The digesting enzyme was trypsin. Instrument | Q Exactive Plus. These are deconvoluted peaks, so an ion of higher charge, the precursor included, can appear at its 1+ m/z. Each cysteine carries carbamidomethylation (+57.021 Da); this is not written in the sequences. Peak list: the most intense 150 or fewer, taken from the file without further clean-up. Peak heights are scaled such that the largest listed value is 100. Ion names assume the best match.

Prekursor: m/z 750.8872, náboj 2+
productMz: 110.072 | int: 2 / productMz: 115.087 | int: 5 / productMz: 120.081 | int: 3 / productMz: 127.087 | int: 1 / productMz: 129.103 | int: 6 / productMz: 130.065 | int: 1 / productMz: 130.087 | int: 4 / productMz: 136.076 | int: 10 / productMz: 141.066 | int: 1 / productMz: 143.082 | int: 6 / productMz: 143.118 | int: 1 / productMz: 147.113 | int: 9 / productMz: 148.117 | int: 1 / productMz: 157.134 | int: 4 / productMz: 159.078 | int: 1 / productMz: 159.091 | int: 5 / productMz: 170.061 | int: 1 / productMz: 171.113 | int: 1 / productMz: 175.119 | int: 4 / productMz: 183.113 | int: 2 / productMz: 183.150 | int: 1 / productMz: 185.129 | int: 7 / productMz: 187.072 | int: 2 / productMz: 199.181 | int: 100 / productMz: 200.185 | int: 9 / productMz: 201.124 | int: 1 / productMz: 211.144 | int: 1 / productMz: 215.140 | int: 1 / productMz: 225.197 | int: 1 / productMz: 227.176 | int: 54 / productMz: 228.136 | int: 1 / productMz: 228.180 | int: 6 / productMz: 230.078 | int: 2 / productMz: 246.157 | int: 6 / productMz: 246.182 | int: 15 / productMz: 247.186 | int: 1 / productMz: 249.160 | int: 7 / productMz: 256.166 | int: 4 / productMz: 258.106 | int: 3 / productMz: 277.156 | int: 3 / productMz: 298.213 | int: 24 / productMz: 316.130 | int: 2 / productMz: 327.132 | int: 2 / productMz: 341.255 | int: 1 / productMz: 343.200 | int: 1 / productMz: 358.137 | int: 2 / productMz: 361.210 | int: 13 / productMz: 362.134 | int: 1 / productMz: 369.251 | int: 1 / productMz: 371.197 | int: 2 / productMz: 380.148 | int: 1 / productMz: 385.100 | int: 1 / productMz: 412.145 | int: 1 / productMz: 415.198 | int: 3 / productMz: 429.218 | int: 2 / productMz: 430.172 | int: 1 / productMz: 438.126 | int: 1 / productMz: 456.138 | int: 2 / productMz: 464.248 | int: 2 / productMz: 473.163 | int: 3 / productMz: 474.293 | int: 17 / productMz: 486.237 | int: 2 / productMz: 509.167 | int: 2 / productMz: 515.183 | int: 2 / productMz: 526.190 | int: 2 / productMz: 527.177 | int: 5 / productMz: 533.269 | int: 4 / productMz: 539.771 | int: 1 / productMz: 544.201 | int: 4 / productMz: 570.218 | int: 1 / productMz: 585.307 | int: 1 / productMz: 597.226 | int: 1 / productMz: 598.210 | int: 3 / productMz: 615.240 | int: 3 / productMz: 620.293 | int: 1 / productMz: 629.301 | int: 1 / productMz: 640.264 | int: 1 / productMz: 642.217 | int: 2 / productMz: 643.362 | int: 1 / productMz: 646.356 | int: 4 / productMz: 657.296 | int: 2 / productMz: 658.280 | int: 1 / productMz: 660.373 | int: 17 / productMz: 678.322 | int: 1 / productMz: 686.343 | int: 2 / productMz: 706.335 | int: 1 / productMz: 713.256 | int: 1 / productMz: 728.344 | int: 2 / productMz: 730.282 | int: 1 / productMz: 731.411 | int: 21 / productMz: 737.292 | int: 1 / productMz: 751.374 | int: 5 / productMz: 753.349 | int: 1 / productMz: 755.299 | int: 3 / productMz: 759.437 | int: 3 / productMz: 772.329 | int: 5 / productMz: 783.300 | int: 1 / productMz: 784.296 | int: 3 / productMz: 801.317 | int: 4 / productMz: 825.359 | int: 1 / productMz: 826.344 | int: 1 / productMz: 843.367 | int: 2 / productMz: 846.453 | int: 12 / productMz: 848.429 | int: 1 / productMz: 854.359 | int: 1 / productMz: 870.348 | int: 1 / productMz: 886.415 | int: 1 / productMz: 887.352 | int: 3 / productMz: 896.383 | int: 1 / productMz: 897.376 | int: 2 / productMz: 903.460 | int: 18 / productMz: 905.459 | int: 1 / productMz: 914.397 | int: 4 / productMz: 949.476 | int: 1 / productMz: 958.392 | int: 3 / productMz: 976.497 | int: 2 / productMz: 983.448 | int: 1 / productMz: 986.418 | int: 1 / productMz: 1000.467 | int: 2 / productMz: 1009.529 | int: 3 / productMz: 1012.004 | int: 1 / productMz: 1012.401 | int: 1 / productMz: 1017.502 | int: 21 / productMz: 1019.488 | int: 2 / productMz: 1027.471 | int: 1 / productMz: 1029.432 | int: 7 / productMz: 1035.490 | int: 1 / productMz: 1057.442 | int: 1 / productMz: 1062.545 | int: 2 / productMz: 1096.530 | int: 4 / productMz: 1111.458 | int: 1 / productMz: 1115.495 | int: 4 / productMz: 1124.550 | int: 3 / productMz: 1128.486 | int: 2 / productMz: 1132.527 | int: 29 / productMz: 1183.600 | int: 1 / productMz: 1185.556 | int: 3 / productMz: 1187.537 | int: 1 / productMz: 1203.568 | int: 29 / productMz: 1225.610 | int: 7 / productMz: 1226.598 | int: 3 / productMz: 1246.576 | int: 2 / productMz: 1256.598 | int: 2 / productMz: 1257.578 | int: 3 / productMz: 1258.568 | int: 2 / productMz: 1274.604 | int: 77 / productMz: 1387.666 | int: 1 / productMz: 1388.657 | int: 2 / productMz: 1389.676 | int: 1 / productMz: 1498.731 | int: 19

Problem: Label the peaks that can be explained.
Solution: 199.181 is a2 | 1274.604 is y12 | 227.176 is b2 | 1203.568 is y11 | 1132.527 is y10 | 298.213 is b3 | 1017.502 is y9 | 731.411 is y6 | 903.460 is y8 | 660.373 is y5 | 474.293 is y4 | 246.182 is y2 | 361.210 is y3 | 200.185 is a2 13C | 147.113 is y1 | 185.129 is internal IA | 228.180 is b2 13C | 129.103 is y1-H2O | 143.082 is internal AA | 159.091 is Imm-W | 115.087 is internal AA-CO | 157.134 is internal IA-CO | 256.166 is internal IAA | 130.087 is y1-NH3 | 1115.495 is y10-NH3 | 415.198 is internal WLD | 1257.578 is y12-NH3 | 1185.556 is y11-H2O | 1000.467 is y9-NH3 | 1256.598 is y12-H2O | 230.078 is internal DN | 187.072 is internal AD | 486.237 is internal DAWL | 358.137 is internal ADNG | 369.251 is b4 | 341.255 is a4 | 247.186 is y2 13C | 343.200 is y3-H2O | 753.349 is b8-NH3 | 148.117 is y1 13C | 159.078 is internal AD-CO | 430.172 is internal GDAW

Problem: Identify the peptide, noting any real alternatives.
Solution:
1) IIAADNGDAWLDVK	very high

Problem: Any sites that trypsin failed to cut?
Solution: No, none.

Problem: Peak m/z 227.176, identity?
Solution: That's b2 at m/z 227.176, in other words the first 2 residues (II), charge 1+.